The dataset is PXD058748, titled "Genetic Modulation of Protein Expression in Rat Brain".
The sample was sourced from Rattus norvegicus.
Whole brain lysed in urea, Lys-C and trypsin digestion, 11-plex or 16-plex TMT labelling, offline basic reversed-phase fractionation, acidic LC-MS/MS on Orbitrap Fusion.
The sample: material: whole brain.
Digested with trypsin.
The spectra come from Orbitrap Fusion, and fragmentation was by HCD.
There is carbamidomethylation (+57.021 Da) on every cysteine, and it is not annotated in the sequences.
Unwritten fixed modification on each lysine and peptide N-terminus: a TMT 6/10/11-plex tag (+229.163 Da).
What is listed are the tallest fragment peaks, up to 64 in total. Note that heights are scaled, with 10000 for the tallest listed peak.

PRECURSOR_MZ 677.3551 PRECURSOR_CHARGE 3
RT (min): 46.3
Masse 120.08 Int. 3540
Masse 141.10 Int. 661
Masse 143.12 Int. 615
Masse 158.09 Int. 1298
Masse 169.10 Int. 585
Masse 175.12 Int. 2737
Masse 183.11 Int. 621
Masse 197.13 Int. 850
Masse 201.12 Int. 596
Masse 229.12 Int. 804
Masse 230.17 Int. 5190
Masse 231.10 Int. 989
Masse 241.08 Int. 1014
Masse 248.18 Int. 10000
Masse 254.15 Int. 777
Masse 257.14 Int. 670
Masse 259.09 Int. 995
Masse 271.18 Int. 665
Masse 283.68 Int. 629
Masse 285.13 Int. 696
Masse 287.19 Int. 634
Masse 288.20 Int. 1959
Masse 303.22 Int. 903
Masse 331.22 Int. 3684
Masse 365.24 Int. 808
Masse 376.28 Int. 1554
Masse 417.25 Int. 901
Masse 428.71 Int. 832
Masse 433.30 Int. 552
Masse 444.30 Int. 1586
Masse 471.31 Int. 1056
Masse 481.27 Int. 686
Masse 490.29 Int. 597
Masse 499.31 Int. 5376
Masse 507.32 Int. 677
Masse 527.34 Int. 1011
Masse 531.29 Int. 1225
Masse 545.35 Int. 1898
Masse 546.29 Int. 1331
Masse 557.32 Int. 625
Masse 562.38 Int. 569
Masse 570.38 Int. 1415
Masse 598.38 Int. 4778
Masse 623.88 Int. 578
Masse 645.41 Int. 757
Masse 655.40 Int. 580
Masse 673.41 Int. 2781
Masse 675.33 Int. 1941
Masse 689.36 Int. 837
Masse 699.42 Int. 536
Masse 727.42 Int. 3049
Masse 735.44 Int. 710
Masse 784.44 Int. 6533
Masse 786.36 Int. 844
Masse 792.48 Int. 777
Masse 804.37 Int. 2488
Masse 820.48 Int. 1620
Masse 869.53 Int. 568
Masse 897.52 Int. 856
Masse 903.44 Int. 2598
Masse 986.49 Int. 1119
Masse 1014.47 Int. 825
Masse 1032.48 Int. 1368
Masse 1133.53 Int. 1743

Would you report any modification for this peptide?
No modifications to list.

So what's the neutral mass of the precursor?
First m/z − 1.00728, then × 3: 2029.043 Da.

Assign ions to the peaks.
y1 (175.12), y2 (288.20), y3 (417.25), y4 (546.29), y5 (675.33), y6 (804.37), y7 (903.44), y8 (1032.48), y9 (1133.53), b1 (331.22), b3 (499.31), b4 (598.38), b5 (727.42), b6 (784.44), b7 (897.52), y1-NH3 (158.09), y2-NH3 (271.18), y6-H2O (786.36), y8-H2O (1014.47), a1 (303.22), a3 (471.31), a4 (570.38), a5 (699.42), a7 (869.53), internal PA-CO (141.10), internal PA (169.10), internal VE-CO (201.12), internal VE (229.12), internal TE (231.10), internal EE-H2O (241.08), internal EE (259.09), whole tag (230.17)

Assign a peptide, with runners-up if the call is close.
TPAVEGLTEVEEEELR
Posterior probability: 0.99
Other candidates: none found